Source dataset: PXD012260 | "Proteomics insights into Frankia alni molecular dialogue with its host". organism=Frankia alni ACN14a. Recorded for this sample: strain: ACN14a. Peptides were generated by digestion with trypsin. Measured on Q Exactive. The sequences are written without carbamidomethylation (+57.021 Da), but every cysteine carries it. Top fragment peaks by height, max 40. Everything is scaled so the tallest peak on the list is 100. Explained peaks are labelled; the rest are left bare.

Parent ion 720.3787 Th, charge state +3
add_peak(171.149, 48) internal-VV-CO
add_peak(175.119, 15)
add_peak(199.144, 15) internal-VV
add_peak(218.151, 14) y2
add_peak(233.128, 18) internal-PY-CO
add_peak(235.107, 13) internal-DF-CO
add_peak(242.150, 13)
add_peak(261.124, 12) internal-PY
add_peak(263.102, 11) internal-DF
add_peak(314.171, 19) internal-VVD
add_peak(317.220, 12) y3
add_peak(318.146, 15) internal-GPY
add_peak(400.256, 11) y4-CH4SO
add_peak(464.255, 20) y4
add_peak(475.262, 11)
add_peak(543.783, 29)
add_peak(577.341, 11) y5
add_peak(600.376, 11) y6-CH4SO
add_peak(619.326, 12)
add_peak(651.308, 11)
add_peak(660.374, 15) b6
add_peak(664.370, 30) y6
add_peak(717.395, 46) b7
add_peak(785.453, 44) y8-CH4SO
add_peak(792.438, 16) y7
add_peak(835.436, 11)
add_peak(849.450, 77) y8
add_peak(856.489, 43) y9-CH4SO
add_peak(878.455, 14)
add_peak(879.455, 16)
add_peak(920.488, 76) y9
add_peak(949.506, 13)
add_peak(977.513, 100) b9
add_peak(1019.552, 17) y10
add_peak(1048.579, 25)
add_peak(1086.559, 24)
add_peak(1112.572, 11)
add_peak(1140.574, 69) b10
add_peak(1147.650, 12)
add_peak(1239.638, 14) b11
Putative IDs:
1) KVVDFAGPYYVAGQSIM[Oxidation]VAK, secure, 99%
Chemical formula: C100H155N23O28S | Error: +0.5 ppm | Intensity explained: 78% | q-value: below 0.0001 | Protein match: Glutamate binding protein of ABC transporter system (FRAAL5714, Q0RDX0) | Position in protein: 169-188 | Precursor neutral mass: 2158.114 Da